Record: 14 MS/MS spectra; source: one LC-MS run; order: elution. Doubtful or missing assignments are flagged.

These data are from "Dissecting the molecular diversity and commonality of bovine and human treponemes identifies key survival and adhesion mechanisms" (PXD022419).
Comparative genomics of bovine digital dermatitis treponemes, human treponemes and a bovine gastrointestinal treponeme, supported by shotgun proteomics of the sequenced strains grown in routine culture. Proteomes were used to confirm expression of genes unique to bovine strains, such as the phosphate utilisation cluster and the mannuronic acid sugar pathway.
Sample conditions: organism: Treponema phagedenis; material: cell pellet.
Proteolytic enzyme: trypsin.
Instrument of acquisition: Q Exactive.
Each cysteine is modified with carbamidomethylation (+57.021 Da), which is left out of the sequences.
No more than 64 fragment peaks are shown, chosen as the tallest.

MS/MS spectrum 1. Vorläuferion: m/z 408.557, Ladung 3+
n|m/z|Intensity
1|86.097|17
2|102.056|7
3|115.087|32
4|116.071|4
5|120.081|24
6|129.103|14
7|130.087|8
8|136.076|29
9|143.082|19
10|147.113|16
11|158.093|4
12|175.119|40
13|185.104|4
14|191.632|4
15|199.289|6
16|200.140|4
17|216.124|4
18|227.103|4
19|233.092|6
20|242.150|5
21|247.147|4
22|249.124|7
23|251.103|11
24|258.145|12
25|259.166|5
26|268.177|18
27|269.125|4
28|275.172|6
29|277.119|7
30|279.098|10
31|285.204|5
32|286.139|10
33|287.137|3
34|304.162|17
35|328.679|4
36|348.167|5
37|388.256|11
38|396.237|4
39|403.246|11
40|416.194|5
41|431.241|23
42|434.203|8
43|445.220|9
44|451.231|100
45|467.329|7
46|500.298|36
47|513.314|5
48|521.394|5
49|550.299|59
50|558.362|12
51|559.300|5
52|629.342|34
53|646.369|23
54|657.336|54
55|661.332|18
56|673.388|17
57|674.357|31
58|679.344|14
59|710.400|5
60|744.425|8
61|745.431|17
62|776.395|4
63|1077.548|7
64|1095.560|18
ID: KRYPEVFER
How sure: confident
Explained peaks:
m/z 102.056: imm. E
m/z 120.081: imm. F
m/z 136.076: imm. Y
m/z 158.093: y1-NH3
m/z 175.119: y1
m/z 216.124: b3-NH3++
m/z 227.103: internal PE
m/z 249.124: internal FE-CO
m/z 268.177: b2-NH3
m/z 277.119: internal FE
m/z 285.204: b2
m/z 287.137: y2-NH3
m/z 304.162: y2
m/z 328.679: b5-H2O++
m/z 431.241: b3-NH3
m/z 434.203: y3-NH3
m/z 451.231: y3
m/z 550.299: y4
m/z 646.369: a5
m/z 657.336: b5-NH3
m/z 661.332: y5-H2O
m/z 674.357: b5
m/z 679.344: y5
m/z 776.395: y6
m/z 1077.548: y8-H2O
m/z 1095.560: y8
Probably mixed in: AADGILQK [z=2] - b2 143.082, y1 147.113, y2 275.172, y3 388.256, y5 558.362, y6 673.388, y7 744.425

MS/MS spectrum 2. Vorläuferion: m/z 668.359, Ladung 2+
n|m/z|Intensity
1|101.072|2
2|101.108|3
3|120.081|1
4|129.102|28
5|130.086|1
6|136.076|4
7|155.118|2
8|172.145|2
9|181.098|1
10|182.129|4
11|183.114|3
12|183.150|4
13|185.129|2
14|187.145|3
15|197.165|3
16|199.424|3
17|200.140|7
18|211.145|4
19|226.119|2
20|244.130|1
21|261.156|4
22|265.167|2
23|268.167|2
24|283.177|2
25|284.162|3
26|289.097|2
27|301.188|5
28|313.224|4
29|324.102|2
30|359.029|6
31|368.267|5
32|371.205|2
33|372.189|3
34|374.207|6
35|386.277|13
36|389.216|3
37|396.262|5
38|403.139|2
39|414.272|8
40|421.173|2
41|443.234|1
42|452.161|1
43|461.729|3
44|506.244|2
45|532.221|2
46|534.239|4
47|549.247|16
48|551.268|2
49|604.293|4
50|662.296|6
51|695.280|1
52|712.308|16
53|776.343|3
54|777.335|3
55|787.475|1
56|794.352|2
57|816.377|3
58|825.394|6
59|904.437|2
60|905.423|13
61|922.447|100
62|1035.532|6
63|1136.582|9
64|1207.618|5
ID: KATIPLYCQNK
How sure: confident
Explained peaks:
m/z 101.072: imm. Q
m/z 101.108: a1
m/z 129.102: y1-H2O
m/z 130.086: y1-NH3
m/z 136.076: imm. Y
m/z 172.145: a2
m/z 182.129: b2-H2O
m/z 183.114: b2-NH3
m/z 183.150: internal IP-CO
m/z 200.140: b2
m/z 211.145: internal IP
m/z 244.130: y2-NH3
m/z 261.156: y2
m/z 283.177: b3-H2O
m/z 284.162: b3-NH3
m/z 289.097: internal CQ
m/z 301.188: b3
m/z 324.102: internal YC
m/z 371.205: y3-H2O
m/z 372.189: y3-NH3
m/z 374.207: internal PLY
m/z 386.277: a4
m/z 389.216: y3
m/z 396.262: b4-H2O
m/z 403.139: internal CQN
m/z 414.272: b4
m/z 452.161: internal YCQ
m/z 461.729: y7++
m/z 532.221: y4-NH3
m/z 534.239: internal PLYC
m/z 549.247: y4
m/z 662.296: internal PLYCQ
m/z 695.280: y5-NH3
m/z 712.308: y5
m/z 776.343: internal PLYCQN
m/z 787.475: b7
m/z 825.394: y6
m/z 905.423: y7-NH3
m/z 922.447: y7
m/z 1035.532: y8
m/z 1136.582: y9
m/z 1207.618: y10

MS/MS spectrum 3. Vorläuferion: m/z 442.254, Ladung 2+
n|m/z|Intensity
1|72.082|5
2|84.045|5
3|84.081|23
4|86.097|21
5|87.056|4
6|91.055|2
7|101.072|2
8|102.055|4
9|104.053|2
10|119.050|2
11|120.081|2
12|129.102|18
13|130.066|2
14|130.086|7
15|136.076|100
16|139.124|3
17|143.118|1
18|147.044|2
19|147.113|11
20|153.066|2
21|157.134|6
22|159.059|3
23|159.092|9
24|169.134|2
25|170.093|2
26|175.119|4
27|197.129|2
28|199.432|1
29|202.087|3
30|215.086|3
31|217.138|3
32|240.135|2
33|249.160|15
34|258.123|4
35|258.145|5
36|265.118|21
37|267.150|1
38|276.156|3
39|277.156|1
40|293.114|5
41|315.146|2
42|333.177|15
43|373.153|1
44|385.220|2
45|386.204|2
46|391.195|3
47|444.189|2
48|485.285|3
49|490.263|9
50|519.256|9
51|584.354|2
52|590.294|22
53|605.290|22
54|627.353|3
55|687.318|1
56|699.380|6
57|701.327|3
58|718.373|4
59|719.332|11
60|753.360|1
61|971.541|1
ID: AIDVVNPR
How sure: fairly confident
Explained peaks:
m/z 72.082: imm. V
m/z 86.097: imm. L/I
m/z 87.056: imm. N
m/z 157.134: a2
m/z 175.119: y1
m/z 485.285: y4
m/z 584.354: y5
m/z 699.380: y6
Probably mixed in: YEAWGEK [z=2] - y1 147.113, y2 276.156, b2 293.114, y3 333.177, y4 519.256, y5 590.294, y6 719.332

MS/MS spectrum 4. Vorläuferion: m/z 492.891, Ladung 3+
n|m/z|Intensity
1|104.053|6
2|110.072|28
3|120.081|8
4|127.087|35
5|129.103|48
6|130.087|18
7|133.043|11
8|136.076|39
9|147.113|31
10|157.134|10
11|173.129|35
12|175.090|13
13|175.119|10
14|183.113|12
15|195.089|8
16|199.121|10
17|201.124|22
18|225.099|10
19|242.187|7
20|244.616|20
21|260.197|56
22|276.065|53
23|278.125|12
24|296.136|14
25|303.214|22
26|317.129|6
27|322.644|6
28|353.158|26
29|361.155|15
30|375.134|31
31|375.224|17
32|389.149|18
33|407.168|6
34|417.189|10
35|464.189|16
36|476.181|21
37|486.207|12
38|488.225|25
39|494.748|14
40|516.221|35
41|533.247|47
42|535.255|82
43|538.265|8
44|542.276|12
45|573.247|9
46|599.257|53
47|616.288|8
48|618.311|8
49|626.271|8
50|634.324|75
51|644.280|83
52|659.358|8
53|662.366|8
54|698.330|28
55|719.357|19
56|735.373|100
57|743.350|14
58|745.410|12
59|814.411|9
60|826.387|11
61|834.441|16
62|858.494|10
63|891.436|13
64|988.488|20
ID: AMGDNPNDLMDKR
How sure: fairly confident
Explained peaks:
m/z 104.053: imm. M
m/z 175.090: a2
m/z 175.119: y1
m/z 303.214: y2
m/z 375.134: b4
m/z 494.748: y8++
m/z 662.366: y5
m/z 891.436: y7
m/z 988.488: y8

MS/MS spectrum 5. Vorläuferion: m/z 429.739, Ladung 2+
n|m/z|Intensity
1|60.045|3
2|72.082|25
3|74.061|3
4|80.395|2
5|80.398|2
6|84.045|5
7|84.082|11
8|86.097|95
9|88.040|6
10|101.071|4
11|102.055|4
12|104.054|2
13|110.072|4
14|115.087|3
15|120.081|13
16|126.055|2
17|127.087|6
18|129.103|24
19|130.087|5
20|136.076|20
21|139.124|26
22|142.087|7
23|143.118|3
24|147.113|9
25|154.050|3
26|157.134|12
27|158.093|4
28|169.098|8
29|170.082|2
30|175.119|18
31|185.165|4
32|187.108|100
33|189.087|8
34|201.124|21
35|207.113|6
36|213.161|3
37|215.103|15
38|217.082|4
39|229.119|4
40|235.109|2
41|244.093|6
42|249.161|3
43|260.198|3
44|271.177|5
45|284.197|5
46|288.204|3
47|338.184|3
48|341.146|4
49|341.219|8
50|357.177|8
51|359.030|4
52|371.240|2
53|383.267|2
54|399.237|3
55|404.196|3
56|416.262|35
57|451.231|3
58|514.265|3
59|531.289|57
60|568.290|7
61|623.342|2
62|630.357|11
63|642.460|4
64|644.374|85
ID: DVIDQIR
How sure: fairly confident
Explained peaks:
m/z 72.082: imm. V
m/z 84.045: imm. Q-NH3
m/z 86.097: imm. L/I
m/z 88.040: a1
m/z 101.071: imm. Q
m/z 158.093: y1-NH3
m/z 175.119: y1
m/z 185.165: internal VI-CO
m/z 187.108: a2
m/z 201.124: internal ID-CO
m/z 213.161: internal VI
m/z 215.103: b2
m/z 229.119: internal ID
m/z 244.093: internal DQ
m/z 271.177: y2-NH3
m/z 288.204: y2
m/z 357.177: internal IDQ
m/z 399.237: y3-NH3
m/z 416.262: y3
m/z 514.265: y4-NH3
m/z 531.289: y4
m/z 644.374: y5

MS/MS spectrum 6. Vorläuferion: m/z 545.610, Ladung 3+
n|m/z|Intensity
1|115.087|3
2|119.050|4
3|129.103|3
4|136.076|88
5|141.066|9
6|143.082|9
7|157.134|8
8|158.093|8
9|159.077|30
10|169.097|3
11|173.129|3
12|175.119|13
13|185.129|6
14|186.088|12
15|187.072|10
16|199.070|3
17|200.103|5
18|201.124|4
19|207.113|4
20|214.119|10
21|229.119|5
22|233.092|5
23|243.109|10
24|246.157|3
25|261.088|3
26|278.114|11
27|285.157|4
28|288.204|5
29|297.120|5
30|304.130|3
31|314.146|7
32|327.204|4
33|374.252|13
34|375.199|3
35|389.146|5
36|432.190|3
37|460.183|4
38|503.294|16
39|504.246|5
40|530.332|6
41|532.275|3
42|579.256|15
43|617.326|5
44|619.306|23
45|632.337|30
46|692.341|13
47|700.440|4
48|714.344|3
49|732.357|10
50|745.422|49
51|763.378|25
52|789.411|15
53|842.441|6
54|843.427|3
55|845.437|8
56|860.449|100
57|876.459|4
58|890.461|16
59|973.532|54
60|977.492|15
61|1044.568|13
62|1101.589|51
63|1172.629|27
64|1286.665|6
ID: GHTSYTSNSGLLELR
How sure: fairly confident
Explained peaks:
m/z 136.076: imm. Y
m/z 158.093: y1-NH3
m/z 175.119: y1
m/z 288.204: y2
m/z 530.332: y4
m/z 700.440: y6
m/z 789.411: y14++
Probably mixed in: DAYNAGAIDLEEARK [z=3] - b2 187.072, y3 374.252, y4 503.294, y5 632.337, y6 745.422, y7 860.449, y8 973.532, y9 1044.568, y10 1101.589, y11 1172.629

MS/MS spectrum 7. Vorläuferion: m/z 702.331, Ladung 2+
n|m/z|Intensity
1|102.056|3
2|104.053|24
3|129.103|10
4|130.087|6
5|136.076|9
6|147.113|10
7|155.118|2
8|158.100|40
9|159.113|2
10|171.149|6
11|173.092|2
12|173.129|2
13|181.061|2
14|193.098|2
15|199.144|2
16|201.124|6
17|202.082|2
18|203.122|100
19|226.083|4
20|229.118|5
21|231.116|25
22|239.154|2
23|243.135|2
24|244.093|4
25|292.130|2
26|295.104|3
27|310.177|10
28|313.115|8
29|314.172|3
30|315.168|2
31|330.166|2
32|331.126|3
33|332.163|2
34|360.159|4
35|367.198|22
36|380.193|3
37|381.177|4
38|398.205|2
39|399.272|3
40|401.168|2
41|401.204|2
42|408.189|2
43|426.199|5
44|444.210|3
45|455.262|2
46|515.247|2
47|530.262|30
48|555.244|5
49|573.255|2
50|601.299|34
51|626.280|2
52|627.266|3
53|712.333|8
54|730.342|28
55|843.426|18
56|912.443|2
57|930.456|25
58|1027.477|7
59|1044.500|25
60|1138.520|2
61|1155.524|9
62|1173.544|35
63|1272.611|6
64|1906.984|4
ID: MVENSLEAYGYK
How sure: confident
Explained peaks:
m/z 102.056: imm. E
m/z 104.053: imm. M
m/z 129.103: y1-H2O
m/z 130.087: y1-NH3
m/z 136.076: imm. Y
m/z 147.113: y1
m/z 173.129: internal SL-CO
m/z 201.124: internal SL
m/z 202.082: internal NS
m/z 203.122: a2
m/z 226.083: internal EN-H2O
m/z 229.118: internal VE
m/z 231.116: b2
m/z 243.135: internal LE
m/z 244.093: internal EN
m/z 292.130: internal AYG
m/z 310.177: y2
m/z 313.115: internal ENS-H2O
m/z 314.172: internal LEA
m/z 315.168: internal NSL
m/z 330.166: internal SLE
m/z 331.126: internal ENS
m/z 332.163: a3
m/z 360.159: b3
m/z 367.198: y3
m/z 401.204: internal SLEA
m/z 444.210: internal ENSL
m/z 530.262: y4
m/z 601.299: y5
m/z 712.333: y6-H2O
m/z 730.342: y6
m/z 843.426: y7
m/z 912.443: y8-H2O
m/z 930.456: y8
m/z 1027.477: y9-NH3
m/z 1044.500: y9
m/z 1155.524: y10-H2O
m/z 1173.544: y10
m/z 1272.611: y11

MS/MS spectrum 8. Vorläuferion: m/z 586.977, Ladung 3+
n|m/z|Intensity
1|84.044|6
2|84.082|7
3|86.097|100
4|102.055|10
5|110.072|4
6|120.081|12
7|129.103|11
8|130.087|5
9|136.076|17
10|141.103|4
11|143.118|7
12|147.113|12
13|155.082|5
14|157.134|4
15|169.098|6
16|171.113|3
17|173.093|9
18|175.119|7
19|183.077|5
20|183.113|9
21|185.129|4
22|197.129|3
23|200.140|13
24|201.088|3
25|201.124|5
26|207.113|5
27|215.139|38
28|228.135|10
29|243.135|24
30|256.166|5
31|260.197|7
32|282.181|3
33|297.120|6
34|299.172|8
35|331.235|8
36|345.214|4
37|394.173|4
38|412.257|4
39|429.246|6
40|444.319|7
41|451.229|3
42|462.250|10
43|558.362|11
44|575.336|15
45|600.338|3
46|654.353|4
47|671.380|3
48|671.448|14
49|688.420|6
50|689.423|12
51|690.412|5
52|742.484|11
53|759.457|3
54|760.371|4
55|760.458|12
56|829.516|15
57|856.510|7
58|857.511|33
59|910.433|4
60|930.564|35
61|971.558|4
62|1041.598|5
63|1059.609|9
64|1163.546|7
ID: NLAAIIGEEELSKEDK
How sure: fairly confident
Explained peaks:
m/z 84.044: imm. E-H2O
m/z 84.082: imm. K-NH3
m/z 86.097: imm. L/I
m/z 102.055: imm. E
m/z 129.103: y1-H2O
m/z 130.087: y1-NH3
m/z 147.113: y1
m/z 200.140: a2
m/z 228.135: b2
m/z 256.166: internal LAA
m/z 299.172: b3
m/z 1163.546: y10
Probably mixed in: IETSALNLALK [z=2] - b2 243.135, y2 260.197, y3 331.235, y4 444.319, y5 558.362, y6 671.448, y7 742.484, y8 829.516, y9 930.564, y10 1059.609

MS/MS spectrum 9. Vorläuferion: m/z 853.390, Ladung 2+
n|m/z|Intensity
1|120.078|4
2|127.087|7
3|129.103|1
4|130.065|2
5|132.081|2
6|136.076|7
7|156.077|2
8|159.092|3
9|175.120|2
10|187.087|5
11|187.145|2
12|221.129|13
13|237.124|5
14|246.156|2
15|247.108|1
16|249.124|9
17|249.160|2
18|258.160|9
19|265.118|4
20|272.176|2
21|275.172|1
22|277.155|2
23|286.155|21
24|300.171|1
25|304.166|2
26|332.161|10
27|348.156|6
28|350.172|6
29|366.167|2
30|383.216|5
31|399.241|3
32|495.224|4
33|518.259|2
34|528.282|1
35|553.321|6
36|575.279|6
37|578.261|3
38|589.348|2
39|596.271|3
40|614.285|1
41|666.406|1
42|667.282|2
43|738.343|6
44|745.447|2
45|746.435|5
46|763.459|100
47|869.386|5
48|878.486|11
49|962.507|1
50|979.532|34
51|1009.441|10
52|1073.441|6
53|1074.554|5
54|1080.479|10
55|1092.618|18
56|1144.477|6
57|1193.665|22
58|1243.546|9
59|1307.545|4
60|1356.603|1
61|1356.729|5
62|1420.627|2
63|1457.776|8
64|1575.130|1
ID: VWLYAGM[+15.9949]MYGNEQK
How sure: fairly confident
Explained peaks:
m/z 129.103: y1-H2O
m/z 136.076: imm. Y
m/z 159.092: imm. W
m/z 258.160: a2
m/z 275.172: y2
m/z 286.155: b2
m/z 399.241: b3
m/z 518.259: y4
m/z 575.279: y5
m/z 738.343: y6
m/z 869.386: y7
m/z 1009.441: y9-CH4SO
m/z 1073.441: y9
m/z 1080.479: y10-CH4SO
m/z 1144.477: y10
m/z 1243.546: y11-CH4SO
m/z 1307.545: y11
m/z 1420.627: y12

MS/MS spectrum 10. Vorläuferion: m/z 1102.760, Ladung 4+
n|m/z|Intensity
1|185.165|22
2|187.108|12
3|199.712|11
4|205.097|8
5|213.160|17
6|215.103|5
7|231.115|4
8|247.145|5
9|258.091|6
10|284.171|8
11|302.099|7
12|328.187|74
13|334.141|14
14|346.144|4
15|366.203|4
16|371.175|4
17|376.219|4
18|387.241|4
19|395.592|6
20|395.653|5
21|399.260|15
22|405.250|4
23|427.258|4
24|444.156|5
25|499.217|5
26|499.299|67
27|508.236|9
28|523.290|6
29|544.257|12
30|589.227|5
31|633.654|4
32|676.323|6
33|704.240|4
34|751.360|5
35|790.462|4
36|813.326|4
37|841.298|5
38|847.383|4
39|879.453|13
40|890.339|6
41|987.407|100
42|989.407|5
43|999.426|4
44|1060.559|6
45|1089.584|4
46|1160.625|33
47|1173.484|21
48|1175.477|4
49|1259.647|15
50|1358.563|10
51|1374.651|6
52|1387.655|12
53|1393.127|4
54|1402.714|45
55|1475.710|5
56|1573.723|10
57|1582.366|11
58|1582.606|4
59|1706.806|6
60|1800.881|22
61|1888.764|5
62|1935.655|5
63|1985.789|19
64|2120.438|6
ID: VLDVMGTDGEFVPCLHSVGKPLAPGQTDEGQWPCADMEHK
How sure: fairly confident
Explained peaks:
m/z 185.165: a2
m/z 213.160: b2
m/z 284.171: y2
m/z 302.099: internal DGE
m/z 328.187: b3
m/z 334.141: internal GEF
m/z 346.144: internal DVM
m/z 371.175: internal PCL
m/z 399.260: a4
m/z 427.258: b4
m/z 444.156: internal PCAD
m/z 499.217: internal PGQTD
m/z 508.236: internal PCLH
m/z 544.257: y4
m/z 704.240: internal PCADME
m/z 890.339: y7
m/z 987.407: y8
m/z 1173.484: y9
m/z 1358.563: y11
m/z 1888.764: y16
m/z 1985.789: y17

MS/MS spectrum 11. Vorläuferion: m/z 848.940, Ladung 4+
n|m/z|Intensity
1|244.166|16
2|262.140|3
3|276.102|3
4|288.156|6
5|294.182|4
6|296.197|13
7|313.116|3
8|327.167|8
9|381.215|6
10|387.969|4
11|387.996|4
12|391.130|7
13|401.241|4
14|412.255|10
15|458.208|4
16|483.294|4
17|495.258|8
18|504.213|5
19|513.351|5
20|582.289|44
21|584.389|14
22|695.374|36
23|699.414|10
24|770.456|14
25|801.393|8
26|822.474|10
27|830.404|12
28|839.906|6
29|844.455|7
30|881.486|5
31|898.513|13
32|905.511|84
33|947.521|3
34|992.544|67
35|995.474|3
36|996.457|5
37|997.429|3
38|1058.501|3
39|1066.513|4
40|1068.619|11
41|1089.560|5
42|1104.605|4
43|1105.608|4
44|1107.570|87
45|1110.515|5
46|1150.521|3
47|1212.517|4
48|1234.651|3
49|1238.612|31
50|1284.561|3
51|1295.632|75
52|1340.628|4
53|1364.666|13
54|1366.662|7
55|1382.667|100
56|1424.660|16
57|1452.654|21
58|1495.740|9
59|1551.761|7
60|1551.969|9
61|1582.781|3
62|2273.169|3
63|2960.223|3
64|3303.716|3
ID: YPQGIDTYGPGYISKEDEVIVGLQADAPLKR
How sure: tentative
Explained peaks:
m/z 513.351: y4
m/z 584.389: y5
m/z 699.414: y6
m/z 770.456: y7
m/z 881.486: y8-NH3
m/z 898.513: y8
m/z 1068.619: y10
Probably mixed in: LSLSGMDSPILSNSFK [z=2] - y2 294.182, y3 381.215, b4 401.241, y4 495.258, y5 582.289, y6 695.374, y8 905.511, y9 992.544, y10 1107.570, y11 1238.612, y12 1295.632, y13 1382.667, y14 1495.740, y15 1582.781

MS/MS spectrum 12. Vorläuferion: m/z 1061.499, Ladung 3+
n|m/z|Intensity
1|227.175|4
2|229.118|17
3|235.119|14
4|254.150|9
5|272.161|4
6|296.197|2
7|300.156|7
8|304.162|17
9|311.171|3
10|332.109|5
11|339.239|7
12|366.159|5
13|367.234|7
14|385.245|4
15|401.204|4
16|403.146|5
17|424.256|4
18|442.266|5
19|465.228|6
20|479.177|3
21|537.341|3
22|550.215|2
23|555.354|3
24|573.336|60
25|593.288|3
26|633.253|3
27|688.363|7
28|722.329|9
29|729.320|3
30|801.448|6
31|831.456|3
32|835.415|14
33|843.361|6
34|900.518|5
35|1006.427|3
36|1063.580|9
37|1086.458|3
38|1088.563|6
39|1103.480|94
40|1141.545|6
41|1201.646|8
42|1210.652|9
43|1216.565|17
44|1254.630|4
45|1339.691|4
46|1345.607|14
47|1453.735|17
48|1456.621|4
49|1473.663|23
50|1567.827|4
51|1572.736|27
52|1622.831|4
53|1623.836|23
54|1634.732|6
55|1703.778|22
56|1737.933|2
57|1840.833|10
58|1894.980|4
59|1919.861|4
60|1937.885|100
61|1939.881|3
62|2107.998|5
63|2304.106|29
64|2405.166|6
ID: DIATDDFTPVGIPHMVQEIPYNYFDER
How sure: confident
Explained peaks:
m/z 229.118: b2
m/z 235.119: internal PH
m/z 254.150: internal PVG
m/z 272.161: a3
m/z 300.156: b3
m/z 304.162: y2
m/z 332.109: internal TDD
m/z 366.159: internal PHM
m/z 367.234: internal PVGI
m/z 401.204: b4
m/z 403.146: internal ATDD
m/z 465.228: internal PHMV
m/z 479.177: internal TDDF
m/z 593.288: internal PHMVQ
m/z 722.329: internal PHMVQE
m/z 729.320: y5
m/z 843.361: y6
m/z 1006.427: y7
m/z 1086.458: y8-NH3
m/z 1103.480: y8
m/z 1216.565: y9
m/z 1345.607: y10
m/z 1473.663: y11
m/z 1572.736: y12
m/z 1703.778: y13
m/z 1840.833: y14
m/z 1919.861: y15-H2O
m/z 1937.885: y15
m/z 2107.998: y17
m/z 2304.106: y19
m/z 2405.166: y20
Probably mixed in: LISALGINEFYVLDPSITR [z=2] - b2 227.175, b4 385.245, b6 555.354, y5 573.336, y6 688.363, y7 801.448, y8 900.518, y9 1063.580, y10 1210.652, y11 1339.691, y12 1453.735, y14 1623.836, y17 1894.980

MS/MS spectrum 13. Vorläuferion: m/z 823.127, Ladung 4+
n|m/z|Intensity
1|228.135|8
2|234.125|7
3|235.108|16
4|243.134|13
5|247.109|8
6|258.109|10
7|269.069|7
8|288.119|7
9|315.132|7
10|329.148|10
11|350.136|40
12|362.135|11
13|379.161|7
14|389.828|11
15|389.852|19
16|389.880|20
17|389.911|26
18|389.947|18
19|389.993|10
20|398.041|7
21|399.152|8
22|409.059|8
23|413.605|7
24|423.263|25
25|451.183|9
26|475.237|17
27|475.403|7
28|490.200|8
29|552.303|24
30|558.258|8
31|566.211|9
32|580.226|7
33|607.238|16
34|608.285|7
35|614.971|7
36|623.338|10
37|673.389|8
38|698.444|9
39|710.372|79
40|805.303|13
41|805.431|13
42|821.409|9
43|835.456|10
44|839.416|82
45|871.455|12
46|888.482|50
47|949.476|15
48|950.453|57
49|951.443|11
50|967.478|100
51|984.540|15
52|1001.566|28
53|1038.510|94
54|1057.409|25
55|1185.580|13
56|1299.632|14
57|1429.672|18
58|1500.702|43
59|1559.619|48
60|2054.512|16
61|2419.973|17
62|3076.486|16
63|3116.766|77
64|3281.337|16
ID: AYDAGEYDTAIEYSQLAENFAQESAEYIK
How sure: fairly confident
Explained peaks:
m/z 235.108: b2
m/z 243.134: internal IE
m/z 258.109: internal QE
m/z 288.119: internal DTA
m/z 315.132: internal AEN
m/z 329.148: internal AQE
m/z 350.136: b3
m/z 379.161: internal YSQ
m/z 423.263: y3
m/z 451.183: internal YDTA
m/z 475.237: y8-H2O++
m/z 552.303: y4
m/z 607.238: b6
m/z 623.338: y5
m/z 710.372: y6
m/z 821.409: y7-H2O
m/z 839.416: y7
m/z 949.476: y8-H2O
m/z 950.453: y8-NH3
m/z 967.478: y8
m/z 1038.510: y9
m/z 1057.409: b10
m/z 1185.580: y10
m/z 1299.632: y11

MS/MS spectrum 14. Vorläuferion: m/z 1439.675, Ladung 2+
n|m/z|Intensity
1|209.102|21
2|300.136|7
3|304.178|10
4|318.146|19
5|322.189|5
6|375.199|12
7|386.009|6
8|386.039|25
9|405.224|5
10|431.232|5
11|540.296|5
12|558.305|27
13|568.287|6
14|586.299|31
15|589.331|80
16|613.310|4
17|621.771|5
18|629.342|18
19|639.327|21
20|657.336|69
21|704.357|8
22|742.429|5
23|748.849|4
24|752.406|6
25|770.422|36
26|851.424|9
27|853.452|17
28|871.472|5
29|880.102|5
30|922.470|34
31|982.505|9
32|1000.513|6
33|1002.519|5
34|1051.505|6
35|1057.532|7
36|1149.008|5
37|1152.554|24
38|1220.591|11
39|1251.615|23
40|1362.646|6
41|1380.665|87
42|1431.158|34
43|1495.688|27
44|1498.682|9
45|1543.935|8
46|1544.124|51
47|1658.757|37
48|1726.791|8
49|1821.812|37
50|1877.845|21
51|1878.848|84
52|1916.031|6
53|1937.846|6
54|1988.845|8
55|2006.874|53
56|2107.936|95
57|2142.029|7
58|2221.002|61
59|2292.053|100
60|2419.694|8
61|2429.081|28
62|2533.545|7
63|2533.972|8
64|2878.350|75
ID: FSTIHALTEGYYDEVTEAFDTIAER
How sure: confident
Explained peaks:
m/z 209.102: internal HA
m/z 318.146: b3-H2O
m/z 322.189: internal IHA
m/z 375.199: y3
m/z 431.232: b4-H2O
m/z 558.305: a5
m/z 568.287: b5-H2O
m/z 586.299: b5
m/z 589.331: y5
m/z 629.342: a6
m/z 639.327: b6-H2O
m/z 657.336: b6
m/z 704.357: y6
m/z 742.429: a7
m/z 752.406: b7-H2O
m/z 770.422: b7
m/z 851.424: y7
m/z 853.452: b8-H2O
m/z 871.472: b8
m/z 922.470: y8
m/z 982.505: b9-H2O
m/z 1000.513: b9
m/z 1051.505: y9
m/z 1057.532: b10
m/z 1152.554: y10
m/z 1220.591: b11
m/z 1251.615: y11
m/z 1362.646: y12-H2O
m/z 1380.665: y12
m/z 1431.158: p-NH3++
m/z 1495.688: y13
m/z 1498.682: b13
m/z 1658.757: y14
m/z 1726.791: b15
m/z 1821.812: y15
m/z 1878.848: y16
m/z 2878.350: p